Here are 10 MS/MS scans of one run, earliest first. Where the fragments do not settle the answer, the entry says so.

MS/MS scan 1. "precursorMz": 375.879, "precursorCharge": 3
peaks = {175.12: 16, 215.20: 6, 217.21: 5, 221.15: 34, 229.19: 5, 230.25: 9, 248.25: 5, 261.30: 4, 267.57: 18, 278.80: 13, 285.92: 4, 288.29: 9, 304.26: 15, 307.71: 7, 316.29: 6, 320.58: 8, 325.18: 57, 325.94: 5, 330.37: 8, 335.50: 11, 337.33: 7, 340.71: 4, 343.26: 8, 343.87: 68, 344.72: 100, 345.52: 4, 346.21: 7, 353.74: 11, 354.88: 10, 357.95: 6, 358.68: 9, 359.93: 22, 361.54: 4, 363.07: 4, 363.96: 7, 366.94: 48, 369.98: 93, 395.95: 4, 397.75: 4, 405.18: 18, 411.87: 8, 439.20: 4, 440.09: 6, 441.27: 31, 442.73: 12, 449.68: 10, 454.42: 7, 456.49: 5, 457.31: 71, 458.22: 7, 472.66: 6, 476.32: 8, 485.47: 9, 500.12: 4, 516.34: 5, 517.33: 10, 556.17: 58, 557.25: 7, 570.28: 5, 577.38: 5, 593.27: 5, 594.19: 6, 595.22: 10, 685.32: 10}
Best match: [+229.1629]-NLLDHQ[+0.9840]R
ID confidence: about even
Also possible: [+229.1629]-NILDHQ[+0.9840]R [about even]
Leucine and isoleucine cannot be told apart here.
Peaks accounted for (first sequence): {"y1": 175.12, "y2": 304.26, "y3": 441.27, "y3^2": 221.15, "y4": 556.17, "y4^2": 278.80, "y5^2": 335.50, "b2": 457.31, "b3": 570.28, "b4": 685.32, "b5^2": 411.87, "b6^2": 476.32, "a1": 316.29, "precursor-H2O^3": 369.98, "b2 M+1": 458.22, "y4 M+1": 557.25}

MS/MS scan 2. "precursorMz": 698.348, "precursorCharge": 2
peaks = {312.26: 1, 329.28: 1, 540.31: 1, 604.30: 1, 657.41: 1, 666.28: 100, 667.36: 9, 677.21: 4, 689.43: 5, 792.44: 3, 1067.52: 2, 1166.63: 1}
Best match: [+229.1629]-SAGFAEM[+15.9949]GAPGR
ID confidence: highly likely
Also possible: nothing close
Mods: a TMT 6/10/11-plex tag on the N-terminus and oxidation on M7
Calculated monoisotopic mass: 1394.6815 Da
Peaks accounted for: {"y3": 329.28, "b6": 792.44, "b9": 1067.52, "precursor-H2O^2": 689.43}

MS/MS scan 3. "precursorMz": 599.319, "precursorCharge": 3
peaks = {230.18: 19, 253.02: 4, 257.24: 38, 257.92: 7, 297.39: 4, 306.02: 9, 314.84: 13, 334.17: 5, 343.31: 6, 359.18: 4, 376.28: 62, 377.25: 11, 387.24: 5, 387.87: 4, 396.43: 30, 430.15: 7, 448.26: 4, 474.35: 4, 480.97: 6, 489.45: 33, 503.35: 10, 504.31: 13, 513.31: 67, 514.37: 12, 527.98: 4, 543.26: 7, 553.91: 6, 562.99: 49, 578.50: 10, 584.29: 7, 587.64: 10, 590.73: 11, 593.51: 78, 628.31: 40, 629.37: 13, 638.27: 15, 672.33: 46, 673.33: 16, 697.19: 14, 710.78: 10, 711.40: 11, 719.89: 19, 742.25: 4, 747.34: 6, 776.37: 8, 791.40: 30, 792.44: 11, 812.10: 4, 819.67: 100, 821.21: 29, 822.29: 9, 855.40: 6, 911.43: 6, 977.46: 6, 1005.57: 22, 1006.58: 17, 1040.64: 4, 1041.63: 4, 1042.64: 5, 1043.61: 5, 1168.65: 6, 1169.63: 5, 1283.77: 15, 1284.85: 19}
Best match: [+229.1629]-EALQ[+0.9840]FWYDHK[+229.1629]
ID confidence: almost certain
Also possible: nothing close
Mods: a TMT 6/10/11-plex tag on the N-terminus, deamidation on Q4 and a TMT 6/10/11-plex tag on K10
Calculated monoisotopic mass: 1794.9347 Da
Peaks accounted for: {"y1": 376.28, "y2": 513.31, "y2^2": 257.24, "y3": 628.31, "y3^2": 314.84, "y4": 791.40, "y4^2": 396.43, "y5": 977.46, "y5^2": 489.45, "y6^2": 562.99, "b1": 359.18, "b2": 430.15, "b3": 543.26, "b4": 672.33, "b6": 1005.57, "b6^2": 503.35, "b7": 1168.65, "y6-H2O^2": 553.91, "precursor-H2O^3": 593.51, "y1 M+1": 377.25, "y2 M+1": 514.37, "y3 M+1": 629.37, "b4 M+1": 673.33, "y4 M+1": 792.44, "b6 M+1": 1006.58, "b7 M+1": 1169.63}

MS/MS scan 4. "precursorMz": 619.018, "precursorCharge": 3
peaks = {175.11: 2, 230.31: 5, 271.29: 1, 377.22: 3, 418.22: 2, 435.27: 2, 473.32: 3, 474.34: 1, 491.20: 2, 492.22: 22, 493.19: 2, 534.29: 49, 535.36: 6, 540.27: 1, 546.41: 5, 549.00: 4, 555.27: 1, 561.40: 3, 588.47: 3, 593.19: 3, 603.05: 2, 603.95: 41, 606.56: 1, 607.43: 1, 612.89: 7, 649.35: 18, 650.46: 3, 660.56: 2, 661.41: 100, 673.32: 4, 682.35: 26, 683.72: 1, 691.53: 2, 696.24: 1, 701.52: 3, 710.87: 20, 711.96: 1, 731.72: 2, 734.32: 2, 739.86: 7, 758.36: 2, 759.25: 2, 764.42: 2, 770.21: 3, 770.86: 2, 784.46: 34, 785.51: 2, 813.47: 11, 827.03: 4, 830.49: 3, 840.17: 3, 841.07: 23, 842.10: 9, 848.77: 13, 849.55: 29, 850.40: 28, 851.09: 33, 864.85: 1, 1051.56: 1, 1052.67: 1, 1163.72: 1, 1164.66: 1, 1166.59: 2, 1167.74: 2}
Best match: [+229.1629]-FDEIK[+229.1629]DN[+0.9840]VFIR
ID confidence: almost certain
Also possible: nothing close
Mods: a TMT 6/10/11-plex tag on the N-terminus, a TMT 6/10/11-plex tag on K5 and deamidation on N7
Calculated monoisotopic mass: 1854.0293 Da
Peaks accounted for: {"y3": 435.27, "y4": 534.29, "y5": 649.35, "y6": 764.42, "y7^2": 561.40, "y9^2": 682.35, "y10^2": 739.86, "b1": 377.22, "b2": 492.22, "b5^2": 546.41, "b6^2": 603.95, "b7^2": 661.41, "b8^2": 710.87, "b9^2": 784.46, "b10^2": 841.07, "y3-NH3": 418.22, "y9-H2O^2": 673.32, "a3": 593.19, "b2 M+1": 493.19, "y4 M+1": 535.36, "y5 M+1": 650.46}

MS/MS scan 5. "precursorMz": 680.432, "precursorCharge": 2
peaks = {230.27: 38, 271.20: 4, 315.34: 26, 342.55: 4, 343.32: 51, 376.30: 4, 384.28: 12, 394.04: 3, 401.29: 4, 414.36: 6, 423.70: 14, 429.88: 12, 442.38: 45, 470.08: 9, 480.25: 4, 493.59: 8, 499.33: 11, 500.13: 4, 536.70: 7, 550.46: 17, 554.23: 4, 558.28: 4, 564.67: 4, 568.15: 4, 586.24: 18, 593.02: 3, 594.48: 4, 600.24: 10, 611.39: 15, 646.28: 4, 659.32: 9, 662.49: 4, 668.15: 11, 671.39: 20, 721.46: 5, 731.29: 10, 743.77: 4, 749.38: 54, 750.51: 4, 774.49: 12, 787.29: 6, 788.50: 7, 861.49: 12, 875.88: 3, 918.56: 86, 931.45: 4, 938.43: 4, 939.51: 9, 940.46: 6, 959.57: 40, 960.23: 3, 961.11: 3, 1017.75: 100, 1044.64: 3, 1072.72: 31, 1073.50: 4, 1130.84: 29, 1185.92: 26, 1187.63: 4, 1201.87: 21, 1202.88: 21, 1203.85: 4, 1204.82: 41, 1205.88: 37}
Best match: [+229.1629]-LVGSYPILLR
ID confidence: almost certain
Also possible: nothing close
Mods: a TMT 6/10/11-plex tag on the N-terminus
Calculated monoisotopic mass: 1358.8489 Da
Peaks accounted for: {"y3": 401.29, "y5": 611.39, "y6": 774.49, "y7": 861.49, "y8": 918.56, "y9": 1017.75, "b1": 343.32, "b2": 442.38, "b3": 499.33, "b4": 586.24, "b5": 749.38, "b7": 959.57, "b8": 1072.72, "y2-NH3": 271.20, "y3-NH3": 384.28, "y5-NH3": 594.48, "a1": 315.34, "a2": 414.36, "a5": 721.46, "a8": 1044.64, "precursor-H2O^2": 671.39, "b5 M+1": 750.51}

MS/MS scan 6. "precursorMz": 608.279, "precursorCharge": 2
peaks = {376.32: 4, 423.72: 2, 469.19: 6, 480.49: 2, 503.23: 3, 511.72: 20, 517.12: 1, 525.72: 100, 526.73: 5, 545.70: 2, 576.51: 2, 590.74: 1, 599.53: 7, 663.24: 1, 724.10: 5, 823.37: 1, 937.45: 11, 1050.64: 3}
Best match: [+229.1629]-WC[+57.0215]SC[+57.0215]NIF
ID confidence: highly likely
Also possible: nothing close
Mods: a TMT 6/10/11-plex tag on the N-terminus, carbamidomethylation on C2 and carbamidomethylation on C4
Calculated monoisotopic mass: 1214.5415 Da
Peaks accounted for: {"b2": 576.51, "b4": 823.37, "b5": 937.45, "b6": 1050.64, "y3-NH3": 376.32, "precursor-H2O^2": 599.53}

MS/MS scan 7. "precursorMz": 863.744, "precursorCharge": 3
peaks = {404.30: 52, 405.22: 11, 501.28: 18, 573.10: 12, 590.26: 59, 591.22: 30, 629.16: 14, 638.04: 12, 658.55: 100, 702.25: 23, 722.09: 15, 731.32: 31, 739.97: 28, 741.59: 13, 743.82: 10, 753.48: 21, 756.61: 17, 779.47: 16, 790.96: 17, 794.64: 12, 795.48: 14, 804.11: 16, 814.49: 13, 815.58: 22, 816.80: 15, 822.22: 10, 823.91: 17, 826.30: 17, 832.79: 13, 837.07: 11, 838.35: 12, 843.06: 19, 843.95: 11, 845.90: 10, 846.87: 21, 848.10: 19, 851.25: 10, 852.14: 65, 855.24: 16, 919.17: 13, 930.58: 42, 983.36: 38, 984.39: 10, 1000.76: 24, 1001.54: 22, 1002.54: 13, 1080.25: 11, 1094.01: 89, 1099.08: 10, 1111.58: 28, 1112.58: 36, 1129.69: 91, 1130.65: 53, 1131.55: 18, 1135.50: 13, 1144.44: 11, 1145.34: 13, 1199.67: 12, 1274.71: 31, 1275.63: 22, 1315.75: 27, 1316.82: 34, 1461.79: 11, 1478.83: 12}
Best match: [+229.1629]-TLEELN[+0.9840]AQWYQDDYWTQR
ID confidence: almost certain
Also possible: nothing close
Mods: a TMT 6/10/11-plex tag on the N-terminus and deamidation on N6
Calculated monoisotopic mass: 2588.2022 Da
Peaks accounted for: {"y3": 404.30, "y4": 590.26, "y5": 753.48, "y7": 983.36, "y8": 1111.58, "y9": 1274.71, "y9^2": 638.04, "b5": 815.58, "b6": 930.58, "b8": 1129.69, "b9": 1315.75, "b9^2": 658.55, "b10": 1478.83, "b10^2": 739.97, "b11^2": 804.11, "b13^2": 919.17, "b14^2": 1000.76, "b16^2": 1144.44, "y3 M+1": 405.22, "y4 M+1": 591.22, "y7 M+1": 984.39, "b8 M+1": 1130.65, "y9 M+1": 1275.63}

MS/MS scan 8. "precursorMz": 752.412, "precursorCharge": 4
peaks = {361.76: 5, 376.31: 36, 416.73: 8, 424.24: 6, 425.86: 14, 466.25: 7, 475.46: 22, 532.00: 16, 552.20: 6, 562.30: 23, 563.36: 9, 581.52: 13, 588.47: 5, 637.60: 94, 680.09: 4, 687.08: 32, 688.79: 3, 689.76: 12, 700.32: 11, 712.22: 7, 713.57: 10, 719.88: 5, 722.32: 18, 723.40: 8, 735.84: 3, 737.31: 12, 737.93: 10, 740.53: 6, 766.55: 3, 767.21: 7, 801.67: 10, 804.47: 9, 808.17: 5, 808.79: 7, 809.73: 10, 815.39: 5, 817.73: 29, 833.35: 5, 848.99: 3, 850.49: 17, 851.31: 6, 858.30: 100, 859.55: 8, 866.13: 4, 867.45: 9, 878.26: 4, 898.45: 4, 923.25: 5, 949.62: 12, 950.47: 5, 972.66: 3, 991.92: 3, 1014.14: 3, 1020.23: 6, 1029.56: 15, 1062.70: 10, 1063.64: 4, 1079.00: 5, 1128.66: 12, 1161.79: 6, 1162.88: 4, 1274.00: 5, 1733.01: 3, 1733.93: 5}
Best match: [+229.1629]-LAGYDTVIVDQQTVPGGLVQC[+57.0215]WK[+229.1629] at M+1
ID confidence: highly likely
Also possible: [+229.1629]-LAGYDTVIVDQQTVPGGLVQ[+0.9840]C[+57.0215]WK[+229.1629] [less likely]
The 1 Da shift has two readings: isotope or deamidation.
Mods: a TMT 6/10/11-plex tag on the N-terminus, carbamidomethylation on C21 and a TMT 6/10/11-plex tag on K23
Calculated monoisotopic mass: 3004.6098 Da
Peaks accounted for (first sequence): {"y1": 376.31, "y2": 562.30, "y3": 722.32, "y3^2": 361.76, "y9^2": 637.60, "y10^2": 687.08, "y11^2": 737.31, "y12^2": 801.67, "y14^2": 923.25, "b9": 1161.79, "b9^2": 581.52, "b12^2": 767.21, "b13^2": 817.73, "b14": 1733.01, "b14^2": 867.45, "b14-H2O^2": 858.30, "y4^2 or b6^2": 425.86, "y5^2 or b7^2": 475.46, "y6^2 or b8^2": 532.00, "y4 or b6": 850.49, "y5 or b7": 949.62, "y6 or b8": 1062.70, "y2 M+1": 563.36, "y3 M+1": 723.40, "b9 M+1": 1162.88}

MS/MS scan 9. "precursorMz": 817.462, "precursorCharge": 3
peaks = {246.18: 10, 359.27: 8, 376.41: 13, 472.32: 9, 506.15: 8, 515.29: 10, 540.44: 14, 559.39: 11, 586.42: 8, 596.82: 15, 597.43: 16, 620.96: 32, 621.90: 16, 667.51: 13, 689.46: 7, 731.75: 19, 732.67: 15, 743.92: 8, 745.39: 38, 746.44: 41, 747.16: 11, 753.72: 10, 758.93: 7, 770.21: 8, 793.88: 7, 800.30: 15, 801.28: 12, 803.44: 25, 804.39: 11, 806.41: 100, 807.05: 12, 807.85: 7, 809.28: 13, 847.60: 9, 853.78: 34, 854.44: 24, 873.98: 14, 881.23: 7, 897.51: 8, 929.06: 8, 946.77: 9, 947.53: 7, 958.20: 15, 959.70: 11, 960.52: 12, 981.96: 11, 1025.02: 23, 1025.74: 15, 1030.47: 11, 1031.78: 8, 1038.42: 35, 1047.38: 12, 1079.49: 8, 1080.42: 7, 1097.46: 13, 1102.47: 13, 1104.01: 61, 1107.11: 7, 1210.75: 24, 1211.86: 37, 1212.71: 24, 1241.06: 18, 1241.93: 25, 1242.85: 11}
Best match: [+229.1629]-PSPIQEESIPLALTGESILAR
ID confidence: highly likely
Also possible: nothing close
Mods: a TMT 6/10/11-plex tag on the N-terminus
Calculated monoisotopic mass: 2449.3631 Da
Peaks accounted for: {"y2": 246.18, "y3": 359.27, "y4": 472.32, "y5": 559.39, "y7": 745.39, "y9": 959.70, "y10": 1030.47, "y12^2": 620.96, "b8": 1097.46, "b9": 1210.75, "b12^2": 746.44, "b13^2": 803.44, "b14^2": 853.78, "b16^2": 946.77, "b8-H2O": 1079.49, "b13-H2O^2": 793.88}

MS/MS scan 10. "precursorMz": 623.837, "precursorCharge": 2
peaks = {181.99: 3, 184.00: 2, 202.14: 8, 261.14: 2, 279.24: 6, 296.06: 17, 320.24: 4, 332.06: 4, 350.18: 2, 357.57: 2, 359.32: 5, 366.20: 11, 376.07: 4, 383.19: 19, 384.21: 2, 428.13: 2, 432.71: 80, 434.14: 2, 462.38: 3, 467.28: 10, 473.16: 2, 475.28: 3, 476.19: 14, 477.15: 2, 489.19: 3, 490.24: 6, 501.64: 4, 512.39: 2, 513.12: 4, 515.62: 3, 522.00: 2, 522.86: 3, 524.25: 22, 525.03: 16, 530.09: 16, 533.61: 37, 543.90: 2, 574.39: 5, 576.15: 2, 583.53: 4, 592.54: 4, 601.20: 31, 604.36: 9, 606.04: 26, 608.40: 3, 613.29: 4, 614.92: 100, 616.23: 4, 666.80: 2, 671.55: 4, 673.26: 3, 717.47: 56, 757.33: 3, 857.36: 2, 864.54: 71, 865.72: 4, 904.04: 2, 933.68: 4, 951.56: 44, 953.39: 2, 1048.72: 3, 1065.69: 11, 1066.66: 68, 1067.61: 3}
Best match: [+229.1629]-LFNLFSNY
ID confidence: almost certain
Also possible: nothing close
Mods: a TMT 6/10/11-plex tag on the N-terminus
Calculated monoisotopic mass: 1245.6597 Da
Peaks accounted for: {"y1": 181.99, "y2": 296.06, "y3": 383.19, "y4": 530.09, "y6": 757.33, "b2": 490.24, "b3": 604.36, "b4": 717.47, "b5": 864.54, "b6": 951.56, "b7": 1065.69, "y3-NH3": 366.20, "y4-NH3": 513.12, "b6-H2O": 933.68, "b7-NH3": 1048.72, "a2": 462.38, "precursor-H2O^2": 614.92, "y3 M+1": 384.21, "b5 M+1": 865.72}

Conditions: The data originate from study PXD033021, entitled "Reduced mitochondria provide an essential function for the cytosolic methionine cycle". Origin (species): Paratrimastix pyriformis. Differential centrifugation fractions (9 pellets plus cytosol); SP3 trypsin digestion; TMT10plex labelling; pooled and high-pH reversed-phase fractionated into 8 fractions; nanoLC on 50 cm EASY-Spray column, Orbitrap Fusion SPS-MS3. Recorded for this sample: material: cells; tmt channels: differential centrifugation subcellular fractions (LOPIT). enzyme=trypsin. Run on Orbitrap Fusion, fragmented with CID. Fragment m/z values are accurate only to about 0.5.